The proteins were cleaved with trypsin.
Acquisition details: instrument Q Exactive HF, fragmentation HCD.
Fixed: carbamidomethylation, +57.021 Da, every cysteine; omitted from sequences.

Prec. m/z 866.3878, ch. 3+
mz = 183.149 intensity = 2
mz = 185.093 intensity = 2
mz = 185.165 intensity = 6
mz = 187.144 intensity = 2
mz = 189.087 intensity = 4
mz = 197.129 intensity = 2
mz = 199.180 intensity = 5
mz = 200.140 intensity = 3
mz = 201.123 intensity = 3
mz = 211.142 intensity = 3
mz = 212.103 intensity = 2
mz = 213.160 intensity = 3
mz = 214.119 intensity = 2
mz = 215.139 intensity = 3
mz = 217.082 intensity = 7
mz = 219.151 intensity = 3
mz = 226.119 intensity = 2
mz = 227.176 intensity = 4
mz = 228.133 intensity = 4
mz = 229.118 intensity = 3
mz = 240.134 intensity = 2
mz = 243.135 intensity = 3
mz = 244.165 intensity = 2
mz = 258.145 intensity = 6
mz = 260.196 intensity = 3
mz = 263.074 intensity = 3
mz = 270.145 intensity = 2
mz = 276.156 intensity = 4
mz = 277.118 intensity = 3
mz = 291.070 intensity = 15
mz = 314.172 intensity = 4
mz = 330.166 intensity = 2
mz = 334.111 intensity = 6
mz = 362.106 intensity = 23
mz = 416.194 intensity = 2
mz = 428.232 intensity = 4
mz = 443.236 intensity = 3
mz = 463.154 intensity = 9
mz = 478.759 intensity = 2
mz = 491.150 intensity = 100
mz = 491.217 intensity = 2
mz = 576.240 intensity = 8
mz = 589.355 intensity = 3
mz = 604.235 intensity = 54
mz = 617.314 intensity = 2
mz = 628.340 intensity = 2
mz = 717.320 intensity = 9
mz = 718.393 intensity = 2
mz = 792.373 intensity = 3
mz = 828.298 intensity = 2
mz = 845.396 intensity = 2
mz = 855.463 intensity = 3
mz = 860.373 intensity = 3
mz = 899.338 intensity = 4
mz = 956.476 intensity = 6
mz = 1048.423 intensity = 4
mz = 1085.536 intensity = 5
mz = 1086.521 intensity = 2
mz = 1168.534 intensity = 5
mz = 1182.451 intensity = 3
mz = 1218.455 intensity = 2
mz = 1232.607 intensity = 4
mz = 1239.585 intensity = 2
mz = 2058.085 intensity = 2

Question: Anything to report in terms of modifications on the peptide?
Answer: None.

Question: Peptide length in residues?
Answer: Residue count: 22.

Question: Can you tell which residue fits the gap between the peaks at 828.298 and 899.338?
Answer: A gap of 71.040 fits alanine (A), residue mass 71.037.

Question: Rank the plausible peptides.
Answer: TDEEDTHAMSTFFETHESLLEK
Conf.: 99%
Also possible: -

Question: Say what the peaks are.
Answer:
217.082	b2
258.145	y2-H2O
1085.536	y9
428.232	y7++
276.156	y2
899.338	b8
1232.607	y10
1048.423	b18++
189.087	a2
860.373	prec-H2O+++
855.463	y7
589.355	y5
1218.455	b11
478.759	y8++
828.298	b7
718.393	y6

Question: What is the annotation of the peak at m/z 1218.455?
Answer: m/z 1218.455 represents b11, namely the first 11 residues (TDEEDTHAMST), charge 1+.